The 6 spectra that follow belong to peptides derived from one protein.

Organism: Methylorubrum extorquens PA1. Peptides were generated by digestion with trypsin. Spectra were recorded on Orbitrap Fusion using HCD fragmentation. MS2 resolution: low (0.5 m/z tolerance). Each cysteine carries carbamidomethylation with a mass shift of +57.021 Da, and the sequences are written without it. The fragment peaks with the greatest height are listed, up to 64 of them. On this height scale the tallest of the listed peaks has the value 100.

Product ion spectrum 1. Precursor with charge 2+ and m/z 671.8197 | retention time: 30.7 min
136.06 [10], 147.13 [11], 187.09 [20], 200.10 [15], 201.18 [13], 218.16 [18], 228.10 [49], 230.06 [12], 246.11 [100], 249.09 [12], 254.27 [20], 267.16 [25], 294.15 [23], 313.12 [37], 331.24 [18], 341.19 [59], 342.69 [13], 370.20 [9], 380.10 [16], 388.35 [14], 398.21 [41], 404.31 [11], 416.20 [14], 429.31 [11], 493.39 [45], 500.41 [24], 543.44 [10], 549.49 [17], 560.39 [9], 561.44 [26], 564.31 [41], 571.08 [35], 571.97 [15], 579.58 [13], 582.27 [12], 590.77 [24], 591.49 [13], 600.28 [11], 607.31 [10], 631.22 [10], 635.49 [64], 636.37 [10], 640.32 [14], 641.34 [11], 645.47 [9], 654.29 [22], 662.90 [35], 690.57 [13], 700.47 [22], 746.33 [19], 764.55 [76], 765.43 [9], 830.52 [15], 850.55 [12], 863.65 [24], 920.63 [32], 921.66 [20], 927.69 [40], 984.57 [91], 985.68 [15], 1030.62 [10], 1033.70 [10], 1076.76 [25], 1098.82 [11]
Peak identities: 147.13 y_1 | 294.15 y_2 | 493.39 y_4 | 564.31 y_5 | 635.49 y_6 | 764.55 y_7 | 927.69 y_8 | 984.57 y_9 | 549.49 y_10++ | 246.11 b_3 | 416.20 b_5 | 579.58 b_6 | 850.55 b_9 | 404.31 y_3-H2O | 228.10 b_3-H2O | 341.19 b_4-H2O | 398.21 b_5-H2O | 561.44 b_6-H2O | 690.57 b_7-H2O | 218.16 a_3 | 331.24 a_4 | 388.35 a_5 | 662.90 parent-H2O++ | 136.06 imm(Y) | 636.37 y_6 isotope | 765.43 y_7 isotope | 985.68 y_9 isotope
Call: SGTLGYEAAAQM(ox)K 99%

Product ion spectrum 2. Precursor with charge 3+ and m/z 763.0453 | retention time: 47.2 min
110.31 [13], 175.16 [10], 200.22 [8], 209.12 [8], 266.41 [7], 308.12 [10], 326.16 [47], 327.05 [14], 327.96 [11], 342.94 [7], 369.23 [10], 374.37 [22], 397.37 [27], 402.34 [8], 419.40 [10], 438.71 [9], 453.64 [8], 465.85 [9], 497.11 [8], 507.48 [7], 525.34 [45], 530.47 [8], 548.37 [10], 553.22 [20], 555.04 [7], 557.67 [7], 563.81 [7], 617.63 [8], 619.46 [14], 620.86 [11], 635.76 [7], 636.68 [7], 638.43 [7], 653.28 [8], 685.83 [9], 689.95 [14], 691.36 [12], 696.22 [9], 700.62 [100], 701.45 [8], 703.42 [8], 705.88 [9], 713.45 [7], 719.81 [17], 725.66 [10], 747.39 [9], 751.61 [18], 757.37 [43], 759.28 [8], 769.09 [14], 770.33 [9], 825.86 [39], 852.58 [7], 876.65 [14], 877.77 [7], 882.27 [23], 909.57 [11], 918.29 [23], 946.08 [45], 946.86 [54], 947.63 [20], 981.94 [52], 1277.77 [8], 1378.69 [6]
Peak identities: 175.16 y_1 | 419.40 y_3 | 548.37 y_4 | 619.46 y_5 | 747.39 y_6 | 374.37 y_6++ | 876.65 y_7 | 947.63 y_8 | 1277.77 y_12 | 1378.69 y_13 | 689.95 y_13++ | 725.66 y_14++ | 769.09 y_15++ | 825.86 y_16++ | 882.27 y_17++ | 946.08 y_19++ | 981.94 y_20++ | 700.62 y_21+++ | 719.81 y_22+++ | 326.16 b_3 | 397.37 b_4 | 525.34 b_6 | 638.43 b_7 | 751.61 b_8 | 909.57 b_10 | 635.76 b_14++ | 402.34 y_3-NH3 | 530.47 y_4-H2O | 497.11 b_11-H2O++ | 757.37 parent-H2O+++ | 110.31 imm(H) | 877.77 y_7 isotope
Call: MGHAGAIISATGDSAAEKAEIMR 99%

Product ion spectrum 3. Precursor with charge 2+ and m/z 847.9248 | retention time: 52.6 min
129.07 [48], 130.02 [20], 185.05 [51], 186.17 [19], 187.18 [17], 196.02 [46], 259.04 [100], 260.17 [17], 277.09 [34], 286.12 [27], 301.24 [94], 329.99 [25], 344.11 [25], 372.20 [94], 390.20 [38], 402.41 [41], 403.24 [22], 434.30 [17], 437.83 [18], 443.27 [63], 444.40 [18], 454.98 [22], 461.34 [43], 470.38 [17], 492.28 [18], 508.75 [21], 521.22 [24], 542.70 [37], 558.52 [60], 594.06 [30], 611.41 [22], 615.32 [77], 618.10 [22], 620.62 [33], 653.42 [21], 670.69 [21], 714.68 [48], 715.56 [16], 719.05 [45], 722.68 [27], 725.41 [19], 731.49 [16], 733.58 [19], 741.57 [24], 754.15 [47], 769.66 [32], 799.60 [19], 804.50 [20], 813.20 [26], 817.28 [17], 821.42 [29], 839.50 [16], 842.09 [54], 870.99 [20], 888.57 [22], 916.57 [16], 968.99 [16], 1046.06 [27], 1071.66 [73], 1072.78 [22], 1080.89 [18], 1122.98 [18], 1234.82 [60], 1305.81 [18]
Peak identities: 301.24 y_3 | 402.41 y_4 | 558.52 y_6 | 615.32 y_7 | 714.68 y_8 | 1071.66 y_12 | 1234.82 y_13 | 618.10 y_13++ | 1305.81 y_14 | 277.09 b_2 | 390.20 b_3 | 461.34 b_4 | 129.07 y_1-H2O | 259.04 b_2-H2O | 372.20 b_3-H2O | 443.27 b_4-H2O | 653.42 a_6 or y_14++ | 444.40 b_4-H2O isotope | 715.56 y_8 isotope | 1072.78 y_12 isotope
Call: EM(ox)IAYGSNVVGGVTPGK 99%

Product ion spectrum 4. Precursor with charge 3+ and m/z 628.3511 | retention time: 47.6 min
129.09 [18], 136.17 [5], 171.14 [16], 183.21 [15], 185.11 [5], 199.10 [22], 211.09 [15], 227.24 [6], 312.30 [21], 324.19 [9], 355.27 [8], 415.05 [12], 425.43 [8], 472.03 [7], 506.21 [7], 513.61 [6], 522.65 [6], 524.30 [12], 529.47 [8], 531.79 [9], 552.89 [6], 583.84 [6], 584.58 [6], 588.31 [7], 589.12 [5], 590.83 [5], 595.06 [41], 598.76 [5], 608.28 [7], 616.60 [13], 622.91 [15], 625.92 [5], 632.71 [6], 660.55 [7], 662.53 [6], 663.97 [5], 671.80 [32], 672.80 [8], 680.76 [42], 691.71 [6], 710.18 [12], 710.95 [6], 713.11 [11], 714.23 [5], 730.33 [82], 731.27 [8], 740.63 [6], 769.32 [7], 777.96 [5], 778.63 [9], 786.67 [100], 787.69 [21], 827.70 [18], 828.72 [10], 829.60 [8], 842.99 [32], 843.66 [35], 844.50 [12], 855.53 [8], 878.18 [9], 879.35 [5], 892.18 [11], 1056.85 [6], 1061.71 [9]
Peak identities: 355.27 y_3 | 1061.71 y_10 | 616.60 y_12++ | 680.76 y_13++ | 730.33 y_14++ | 786.67 y_15++ | 842.99 y_16++ | 595.06 y_17+++ | 199.10 b_2 | 312.30 b_3 | 425.43 b_4 | 524.30 b_5 | 129.09 y_1-H2O | 171.14 a_2
Call: TPILVQGITGDKGTFHAK 99%

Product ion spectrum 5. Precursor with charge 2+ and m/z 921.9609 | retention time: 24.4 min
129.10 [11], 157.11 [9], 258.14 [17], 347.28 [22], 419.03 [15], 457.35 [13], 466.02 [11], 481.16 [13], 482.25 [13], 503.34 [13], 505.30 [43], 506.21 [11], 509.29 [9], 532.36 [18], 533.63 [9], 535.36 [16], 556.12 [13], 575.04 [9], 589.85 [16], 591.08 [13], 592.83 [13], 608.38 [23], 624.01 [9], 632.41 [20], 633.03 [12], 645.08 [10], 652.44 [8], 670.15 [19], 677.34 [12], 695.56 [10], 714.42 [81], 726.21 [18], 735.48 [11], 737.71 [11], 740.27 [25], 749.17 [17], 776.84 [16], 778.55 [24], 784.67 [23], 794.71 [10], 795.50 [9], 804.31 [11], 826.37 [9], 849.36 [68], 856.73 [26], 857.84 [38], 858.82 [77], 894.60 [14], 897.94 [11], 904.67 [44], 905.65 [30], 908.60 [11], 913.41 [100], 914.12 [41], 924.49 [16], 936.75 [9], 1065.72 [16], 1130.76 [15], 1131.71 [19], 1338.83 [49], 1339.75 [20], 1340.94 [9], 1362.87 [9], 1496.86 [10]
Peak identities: 347.28 y_3 | 505.30 y_5 | 677.34 y_7 | 849.36 y_9 | 936.75 y_10 | 482.25 b_4 | 794.71 b_8 | 1065.72 b_11 | 1338.83 b_14 | 670.15 b_14++ | 1496.86 b_16 | 784.67 b_17++ | 258.14 y_2-H2O | 535.36 b_5-H2O | 129.10 a_1 or y_1-H2O | 778.55 y_8 or y_17++ | 913.41 parent-H2O++ | 506.21 y_5 isotope | 1339.75 b_14 isotope
Call: RMGHAGAIISATGDSAAEK 99%

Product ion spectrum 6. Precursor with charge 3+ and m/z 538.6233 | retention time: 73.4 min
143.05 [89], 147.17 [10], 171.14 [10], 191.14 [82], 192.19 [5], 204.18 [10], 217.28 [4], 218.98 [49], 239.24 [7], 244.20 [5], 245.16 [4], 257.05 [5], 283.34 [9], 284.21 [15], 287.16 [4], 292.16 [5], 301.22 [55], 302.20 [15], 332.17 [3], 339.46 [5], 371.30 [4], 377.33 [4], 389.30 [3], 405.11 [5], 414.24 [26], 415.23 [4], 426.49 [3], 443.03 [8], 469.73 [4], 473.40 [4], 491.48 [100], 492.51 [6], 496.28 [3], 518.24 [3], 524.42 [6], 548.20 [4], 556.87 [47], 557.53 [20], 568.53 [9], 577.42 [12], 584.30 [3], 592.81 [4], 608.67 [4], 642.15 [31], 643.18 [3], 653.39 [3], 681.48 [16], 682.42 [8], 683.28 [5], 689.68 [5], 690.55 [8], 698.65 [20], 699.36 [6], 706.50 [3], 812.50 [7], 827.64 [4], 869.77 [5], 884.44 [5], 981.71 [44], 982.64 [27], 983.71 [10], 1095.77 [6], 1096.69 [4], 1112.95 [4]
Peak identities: 147.17 y_1 | 204.18 y_2 | 301.22 y_3 | 577.42 y_5 | 690.55 y_6 | 827.64 y_7 | 884.44 y_8 | 443.03 y_8++ | 981.71 y_9 | 491.48 y_9++ | 556.87 y_10++ | 642.15 y_12++ | 698.65 y_13++ | 218.98 b_2 | 332.17 b_3 | 389.30 b_4 | 283.34 y_3-H2O | 284.21 y_3-NH3 | 371.30 b_4-H2O | 191.14 a_2 | 414.24 y_4 or y_7++ | 982.64 y_9 isotope
Call: SMLGIMPGHIYLPGK 99%

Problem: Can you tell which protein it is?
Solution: Succinate--CoA ligase [ADP-forming] subunit alpha (mtkB, A0A1S1P988).

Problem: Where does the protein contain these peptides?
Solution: TPILVQGITGDKGTFHAK (9-26), EMIAYGSNVVGGVTPGK (27-43), SMLGIMPGHIYLPGK (137-151), SGTLGYEAAAQMK (158-170), RMGHAGAIISATGDSAAEK (248-266), MGHAGAIISATGDSAAEKAEIMR (249-271).

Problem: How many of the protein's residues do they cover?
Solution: 87 of 296 residues; coverage 29%.